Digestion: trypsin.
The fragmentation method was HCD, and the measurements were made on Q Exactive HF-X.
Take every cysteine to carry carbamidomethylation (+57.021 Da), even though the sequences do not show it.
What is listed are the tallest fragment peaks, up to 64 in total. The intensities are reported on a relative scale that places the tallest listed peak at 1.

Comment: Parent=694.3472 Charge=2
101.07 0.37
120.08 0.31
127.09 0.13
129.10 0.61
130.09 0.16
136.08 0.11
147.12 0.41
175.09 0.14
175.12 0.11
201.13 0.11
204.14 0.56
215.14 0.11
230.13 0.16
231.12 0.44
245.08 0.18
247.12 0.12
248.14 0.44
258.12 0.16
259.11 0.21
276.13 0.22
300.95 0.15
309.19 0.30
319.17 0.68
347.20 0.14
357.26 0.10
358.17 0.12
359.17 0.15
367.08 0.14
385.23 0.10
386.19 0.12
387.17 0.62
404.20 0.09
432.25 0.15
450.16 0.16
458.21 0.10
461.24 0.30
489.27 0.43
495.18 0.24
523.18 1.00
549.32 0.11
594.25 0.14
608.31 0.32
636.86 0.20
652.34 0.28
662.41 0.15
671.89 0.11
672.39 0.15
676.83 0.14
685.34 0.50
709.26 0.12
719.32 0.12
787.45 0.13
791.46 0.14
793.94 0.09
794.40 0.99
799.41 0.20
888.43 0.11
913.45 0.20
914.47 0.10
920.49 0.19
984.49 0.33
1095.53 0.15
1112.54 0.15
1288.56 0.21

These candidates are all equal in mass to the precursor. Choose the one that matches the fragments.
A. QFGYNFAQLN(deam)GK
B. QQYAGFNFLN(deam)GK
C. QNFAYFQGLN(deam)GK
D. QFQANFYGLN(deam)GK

It's D: QFQANFYGLN(deam)GK.

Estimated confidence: very high
Ions assigned:
* 147.12 = y1 +K
* 204.14 = y2 +G
* 319.17 = y3 +N(deam)
* 432.25 = y4 +L
* 489.27 = y5 +G
* 652.34 = y6 +Y
* 799.41 = y7 +F
* 913.45 = y8 +N
* 984.49 = y9 +A
* 1112.54 = y10 +Q
* 276.13 = b2 +QF
* 404.20 = b3 +Q
* 129.10 = y1-H2O
* 130.09 = y1-NH3
* 1095.53 = y10-NH3
* 258.12 = b2-H2O
* 259.11 = b2-NH3
* 386.19 = b3-H2O
* 387.17 = b3-NH3
* 458.21 = b4-NH3
* 719.32 = b6-NH3
* 101.07 = a1
* 248.14 = a2
* 685.34 = prec-H2O 2+
* 120.08 = immonium F
* 136.08 = immonium Y